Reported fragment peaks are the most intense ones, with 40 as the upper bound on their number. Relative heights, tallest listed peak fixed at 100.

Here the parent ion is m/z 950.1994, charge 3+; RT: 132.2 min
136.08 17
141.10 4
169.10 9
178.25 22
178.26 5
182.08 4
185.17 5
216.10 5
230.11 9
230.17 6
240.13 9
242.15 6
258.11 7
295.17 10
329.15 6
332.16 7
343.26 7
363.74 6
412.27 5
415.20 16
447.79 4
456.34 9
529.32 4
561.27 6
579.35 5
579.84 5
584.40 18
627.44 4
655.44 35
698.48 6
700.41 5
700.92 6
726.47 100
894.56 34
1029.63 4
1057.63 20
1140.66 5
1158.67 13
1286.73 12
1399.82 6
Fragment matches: 726.47 b5; 655.44 b4; 894.56 b7; 1057.63 b8; 584.40 b3; 136.08 Y immonium; 1158.67 b9; 1286.73 b10; 295.17 y2; 169.10 internal-AP; 456.34 b2; 230.11 internal-TQ; 240.13 internal-AAP; 258.11 internal-QE; 343.26 b1; 332.16 internal-PAY; 242.15 internal-LQ; 561.27 internal-PAYTQ; 329.15 internal-QEA; 698.48 a5; 1399.82 b11; 230.17 intact tag; 216.10 internal-NT; 1140.66 b9-H2O; 1029.63 a8; 182.08 y1; 141.10 internal-AP-CO; 627.44 a4
Best candidate: (tmt)-ILQAAPAYTQLQEALANTGIGTVIY (prob. 0.99)
Mods: a TMT 6/10/11-plex tag on the N-terminus
Monoisotopic mass: 2847.5585 Da
Precursor error: +6.3 ppm
Backbone bonds with an ion: 12 of 24
Organism: Desulfitobacterium hafniense

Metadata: Species: Desulfitobacterium hafniense DCB-2. Conditions of this sample: strain: DCB-2; material: cells; extract: OFF-Gel peptide fraction; fraction: 01. Protease used: trypsin. Tandem mass spectra were obtained on Orbitrap Fusion Lumos by means of HCD fragmentation.